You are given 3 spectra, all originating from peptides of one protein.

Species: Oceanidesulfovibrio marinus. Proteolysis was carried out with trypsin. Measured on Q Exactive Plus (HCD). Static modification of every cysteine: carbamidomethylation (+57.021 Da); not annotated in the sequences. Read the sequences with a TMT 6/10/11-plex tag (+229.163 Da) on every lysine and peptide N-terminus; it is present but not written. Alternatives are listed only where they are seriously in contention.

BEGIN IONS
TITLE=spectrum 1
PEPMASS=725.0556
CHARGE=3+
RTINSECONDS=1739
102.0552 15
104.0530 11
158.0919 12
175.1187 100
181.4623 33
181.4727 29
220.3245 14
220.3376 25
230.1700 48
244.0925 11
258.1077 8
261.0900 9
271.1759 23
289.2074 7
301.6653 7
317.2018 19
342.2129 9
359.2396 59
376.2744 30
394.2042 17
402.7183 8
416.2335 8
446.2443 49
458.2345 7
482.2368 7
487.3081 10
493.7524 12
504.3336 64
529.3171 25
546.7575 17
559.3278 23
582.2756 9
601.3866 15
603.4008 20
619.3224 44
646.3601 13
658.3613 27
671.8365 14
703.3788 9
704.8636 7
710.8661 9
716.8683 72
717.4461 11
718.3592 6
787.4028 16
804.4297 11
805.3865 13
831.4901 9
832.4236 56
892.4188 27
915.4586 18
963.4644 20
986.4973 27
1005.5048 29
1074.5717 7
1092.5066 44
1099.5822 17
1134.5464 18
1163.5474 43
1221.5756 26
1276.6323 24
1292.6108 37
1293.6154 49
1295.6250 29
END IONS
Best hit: DAIEEQALNENNVQK
How sure: confident, 99%
Explained peaks: immonium E (102.0552), intact tag (230.1700), a1 (317.2018), y1 (376.2744), b2 (416.2335), y2-NH3 (487.3081), y2 (504.3336), b3 (529.3171), y3 (603.4008), b4 (658.3613), y4 (717.4461), b5 (787.4028), y5 (831.4901), b6 (915.4586), b7 (986.4973), y7 (1074.5717), b8 (1099.5822)
Likely interfering peptide: SELSGEMEAIR (2+), giving y1 (175.1187), y3 (359.2396), b2 (446.2443), b3 (559.3278), y5 (619.3224), b4 (646.3601), b5 (703.3788), y7 (805.3865), b6 (832.4236), y8 (892.4188), b7 (963.4644), y9 (1005.5048), b8 (1092.5066), y10 (1134.5464), b9 (1163.5474), b10 (1276.6323)

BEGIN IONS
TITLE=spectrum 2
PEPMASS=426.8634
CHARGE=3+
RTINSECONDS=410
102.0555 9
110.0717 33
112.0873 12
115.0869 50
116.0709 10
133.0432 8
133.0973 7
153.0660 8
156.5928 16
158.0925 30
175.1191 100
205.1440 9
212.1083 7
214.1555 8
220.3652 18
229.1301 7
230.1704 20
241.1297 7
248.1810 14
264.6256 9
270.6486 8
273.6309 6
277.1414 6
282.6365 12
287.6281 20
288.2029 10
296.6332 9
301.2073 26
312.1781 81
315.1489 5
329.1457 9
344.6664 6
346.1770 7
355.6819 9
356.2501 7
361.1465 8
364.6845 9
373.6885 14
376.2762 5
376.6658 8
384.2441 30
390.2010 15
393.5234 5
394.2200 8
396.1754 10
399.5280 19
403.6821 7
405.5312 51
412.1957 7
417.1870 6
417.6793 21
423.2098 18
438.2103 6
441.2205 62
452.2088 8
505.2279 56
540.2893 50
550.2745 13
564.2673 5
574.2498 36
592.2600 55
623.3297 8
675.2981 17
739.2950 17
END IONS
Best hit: CDSM[Oxidation]VEHR
How sure: confident, 99%
Explained peaks: immonium E (102.0555), immonium H (110.0717), immonium R-NH3 (112.0873), immonium C(cam) (133.0432), y2^2 (156.5928), y1-NH3 (158.0925), y1 (175.1191), y3-H2O^2 (212.1083), intact tag (230.1704), y4^2 (270.6486), y2 (312.1781), b1 (390.2010), precursor-CH4SO^3 (405.5312), y3-H2O (423.2098), y3 (441.2205), b2 (505.2279), y4 (540.2893), a3 (564.2673), b3-H2O (574.2498), b3 (592.2600), y5-CH4SO (623.3297), b4-CH4SO (675.2981), b4 (739.2950)

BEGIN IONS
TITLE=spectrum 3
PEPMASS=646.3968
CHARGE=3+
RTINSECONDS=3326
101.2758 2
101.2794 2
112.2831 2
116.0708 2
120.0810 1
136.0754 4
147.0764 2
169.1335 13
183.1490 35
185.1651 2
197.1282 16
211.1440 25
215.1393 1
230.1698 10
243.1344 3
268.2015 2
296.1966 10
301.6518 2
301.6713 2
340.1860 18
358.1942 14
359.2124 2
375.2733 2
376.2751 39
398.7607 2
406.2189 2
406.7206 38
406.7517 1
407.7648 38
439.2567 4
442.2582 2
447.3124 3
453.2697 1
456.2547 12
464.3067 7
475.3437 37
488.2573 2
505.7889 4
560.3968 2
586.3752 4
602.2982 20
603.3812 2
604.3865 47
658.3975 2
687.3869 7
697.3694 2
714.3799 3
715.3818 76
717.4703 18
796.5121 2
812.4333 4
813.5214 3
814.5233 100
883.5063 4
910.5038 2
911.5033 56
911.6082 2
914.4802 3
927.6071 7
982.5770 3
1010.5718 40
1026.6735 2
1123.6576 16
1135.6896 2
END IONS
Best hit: EENLPVVLPLEVK
How sure: confident, 99%
Explained peaks: internal-PV-CO (169.1335), internal-LP-CO (183.1490), internal-PV (197.1282), internal-LP (211.1440), internal-LE-CO (215.1393), intact tag (230.1698), internal-LE (243.1344), internal-PVV (296.1966), internal-PLE (340.1860), b1 (359.2124), y1 (376.2751), y5-H2O^2 (398.7607), y5^2 (407.7648), internal-PLEV (439.2567), internal-LPLE (453.2697), y6^2 (464.3067), y2 (475.3437), b2 (488.2573), y3-H2O (586.3752), b3 (602.2982), y3 (604.3865), a4 (687.3869), b4-H2O (697.3694), b4 (715.3818), y4 (717.4703), y5-H2O (796.5121), b5 (812.4333), y5 (814.5233), a6 (883.5063), b6 (911.5033), y6 (927.6071), a7 (982.5770), b7 (1010.5718), y7 (1026.6735), b8 (1123.6576)

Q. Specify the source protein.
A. Leucine--tRNA ligase (leuS, A0ABX6NDF9).

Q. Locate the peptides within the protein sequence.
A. CDSMVEHR (178-185), EENLPVVLPLEVK (452-464), DAIEEQALNENNVQK (799-813).

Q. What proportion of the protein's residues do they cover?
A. Coverage 4% (36/836 residues).